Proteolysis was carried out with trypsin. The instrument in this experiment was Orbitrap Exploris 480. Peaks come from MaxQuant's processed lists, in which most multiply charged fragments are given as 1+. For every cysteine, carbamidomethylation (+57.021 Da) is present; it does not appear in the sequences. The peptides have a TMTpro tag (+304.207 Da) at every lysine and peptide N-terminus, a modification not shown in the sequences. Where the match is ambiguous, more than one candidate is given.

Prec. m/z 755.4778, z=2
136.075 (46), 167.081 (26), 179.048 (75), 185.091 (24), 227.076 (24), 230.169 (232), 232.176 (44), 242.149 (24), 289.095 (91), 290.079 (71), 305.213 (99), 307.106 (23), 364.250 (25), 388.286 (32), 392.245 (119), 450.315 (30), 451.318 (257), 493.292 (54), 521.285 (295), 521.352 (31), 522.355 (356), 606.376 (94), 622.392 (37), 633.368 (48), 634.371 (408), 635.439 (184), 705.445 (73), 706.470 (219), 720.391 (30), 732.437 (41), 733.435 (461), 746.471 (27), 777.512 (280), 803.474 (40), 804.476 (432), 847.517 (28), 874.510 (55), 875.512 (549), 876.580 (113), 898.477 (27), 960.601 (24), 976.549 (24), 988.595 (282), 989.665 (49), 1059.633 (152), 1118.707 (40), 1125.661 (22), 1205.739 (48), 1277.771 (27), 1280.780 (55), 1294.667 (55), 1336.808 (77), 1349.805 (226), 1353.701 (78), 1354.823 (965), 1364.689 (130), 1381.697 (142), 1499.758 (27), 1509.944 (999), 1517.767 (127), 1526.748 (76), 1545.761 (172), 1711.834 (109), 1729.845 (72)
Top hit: SELVAAIAK [99%]
Modifications: only the fixed ones
Formula: C56[13C]14H122N12[15N]4O19
Backbone bonds with an ion: 8 of 8
Residues the ladder does not order: none
Peak identities: 1509.944 = prec; 875.512 = b6; 733.435 = b4; 804.476 = b5; 634.371 = b3; 522.355 = y2; 521.285 = b2; 988.595 = b7; 777.512 = y5; 451.318 = y1; 706.470 = y4; 635.439 = y3; 1059.633 = b8; 392.245 = b1; 876.580 = y6; 305.213 = whole tag; 606.376 = a3; 705.445 = a4; 493.292 = a2; 989.665 = y7; 1118.707 = y8; 847.517 = a6; 746.471 = prec-H2O(2+); 364.250 = a1; 242.149 = internal VAA; 960.601 = a7